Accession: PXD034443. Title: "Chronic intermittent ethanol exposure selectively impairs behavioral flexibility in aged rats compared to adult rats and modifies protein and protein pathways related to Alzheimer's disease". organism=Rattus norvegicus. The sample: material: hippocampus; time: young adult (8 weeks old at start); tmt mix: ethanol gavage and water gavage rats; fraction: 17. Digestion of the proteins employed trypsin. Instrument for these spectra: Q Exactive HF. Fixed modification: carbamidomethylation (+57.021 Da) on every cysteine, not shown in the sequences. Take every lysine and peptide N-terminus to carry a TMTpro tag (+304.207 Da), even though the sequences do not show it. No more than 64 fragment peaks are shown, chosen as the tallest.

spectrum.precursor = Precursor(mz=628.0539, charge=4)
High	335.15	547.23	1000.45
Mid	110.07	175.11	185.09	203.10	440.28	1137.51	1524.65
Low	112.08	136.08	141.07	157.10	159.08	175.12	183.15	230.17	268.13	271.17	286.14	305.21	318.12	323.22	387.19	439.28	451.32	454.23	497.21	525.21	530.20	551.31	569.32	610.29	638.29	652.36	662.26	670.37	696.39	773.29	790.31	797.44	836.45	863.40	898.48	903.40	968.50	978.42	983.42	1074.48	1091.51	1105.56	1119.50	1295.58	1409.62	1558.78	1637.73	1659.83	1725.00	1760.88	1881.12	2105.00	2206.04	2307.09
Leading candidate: TTTTYLDNGTHPIQDPDCR 0.99
Mods: only the fixed ones; Mass error: -0.4 ppm; Matched intensity: 65%; Backbone bonds with an ion: 12 of 18; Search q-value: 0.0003; Protein match: CACN subunit beta associated regulatory protein (Cbarp, F1MAS1); Protein's organism: Rattus norvegicus; Neutral mass: 2508.186 Da; Residues the ladder does not order: T1-Y5, G9-T10, P16-D17
Ion assignments: y1 = 175.12 | y2 = 335.15 | y4 = 547.23 | y5 = 662.26 | y6 = 790.31 | y7 = 903.40 | y8 = 1000.45 | y9 = 1137.51 | y11 = 1295.58 | y12 = 1409.62 | y13 = 1524.65 | y14 = 1637.73 | y2-NH3 = 318.12 | y4-NH3 = 530.20 | y6-NH3 = 773.29 | y8-NH3 = 983.42 | y9-H2O = 1119.50 | int GT-H2O = 141.07 | int GT = 159.08 | int TT-CO = 175.11 | int TT-H2O = 185.09 | int TT = 203.10 | int PIQD = 454.23 | Imm-H = 110.07 | Imm-Y = 136.08 | intact tag = 305.21